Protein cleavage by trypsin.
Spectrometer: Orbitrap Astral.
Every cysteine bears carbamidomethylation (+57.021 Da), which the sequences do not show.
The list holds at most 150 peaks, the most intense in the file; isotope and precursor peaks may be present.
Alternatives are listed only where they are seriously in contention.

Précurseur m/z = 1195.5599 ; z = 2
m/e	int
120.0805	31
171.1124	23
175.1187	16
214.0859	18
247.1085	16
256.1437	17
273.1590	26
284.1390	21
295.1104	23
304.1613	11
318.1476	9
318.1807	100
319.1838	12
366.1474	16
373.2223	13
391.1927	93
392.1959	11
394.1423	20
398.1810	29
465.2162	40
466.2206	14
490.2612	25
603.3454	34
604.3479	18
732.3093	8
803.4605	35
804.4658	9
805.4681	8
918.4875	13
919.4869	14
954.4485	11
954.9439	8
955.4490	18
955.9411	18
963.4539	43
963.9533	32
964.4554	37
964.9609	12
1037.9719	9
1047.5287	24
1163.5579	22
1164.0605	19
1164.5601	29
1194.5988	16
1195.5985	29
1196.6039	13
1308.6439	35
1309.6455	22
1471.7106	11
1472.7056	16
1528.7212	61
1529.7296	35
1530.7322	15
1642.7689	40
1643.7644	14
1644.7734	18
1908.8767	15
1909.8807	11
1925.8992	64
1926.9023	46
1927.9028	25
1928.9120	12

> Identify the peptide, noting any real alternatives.
VAFM[Oxidation]PWNGYNFEDSILVSER (99%)

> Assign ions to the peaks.
| m/z | ion |
|---|---|
| 175.1187 | y1 |
| 304.1613 | y2 |
| 391.1927 | y3 |
| 490.2612 | y4 |
| 603.3454 | y5 |
| 803.4605 | y7 |
| 918.4875 | y8 |
| 1047.5287 | y9 |
| 1308.6439 | y11 |
| 1471.7106 | y12 |
| 1528.7212 | y13 |
| 1642.7689 | y14 |
| 1925.8992 | y16 |
| 963.4539 | y16++ |
| 171.1124 | b2 |
| 318.1807 | b3 |
| 465.2162 | b4 |
| 1908.8767 | y16-NH3 |
| 954.4485 | y16-H2O++ |
| 1163.5579 | parent-CH4SO++ |
| 256.1437 | int. PW-CO |
| 284.1390 | int. PW |
| 295.1104 | int. FM[Oxidation] |
| 366.1474 | int. AFM[Oxidation] |
| 398.1810 | int. PWN |
| 732.3093 | int. PWNGYN |
| 120.0805 | imm. F |
| 319.1838 | b3 iso1 |
| 392.1959 | y3 iso1 |
| 466.2206 | b4 iso1 |
| 604.3479 | y5 iso1 |
| 804.4658 | y7 iso1 |
| 805.4681 | y7 iso2 |
| 919.4869 | y8 iso1 |
| 954.9439 | y16-H2O++ iso1 |
| 955.4490 | y16-H2O++ iso2 |
| 963.9533 | y16++ iso1 |
| 964.4554 | y16++ iso2 |
| 964.9609 | y16++ iso3 |
| 1164.0605 | parent-CH4SO++ iso1 |
| 1164.5601 | parent-CH4SO++ iso2 |
| 1309.6455 | y11 iso1 |
| 1472.7056 | y12 iso1 |
| 1529.7296 | y13 iso1 |
| 1530.7322 | y13 iso2 |
| 1643.7644 | y14 iso1 |
| 1644.7734 | y14 iso2 |
| 1909.8807 | y16-NH3 iso1 |
| 1926.9023 | y16 iso1 |
| 1927.9028 | y16 iso2 |
| 1928.9120 | y16 iso3 |

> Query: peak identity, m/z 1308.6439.
It is y11 at m/z 1308.6439: the last 11 residues (NFEDSILVSER), charge 1+.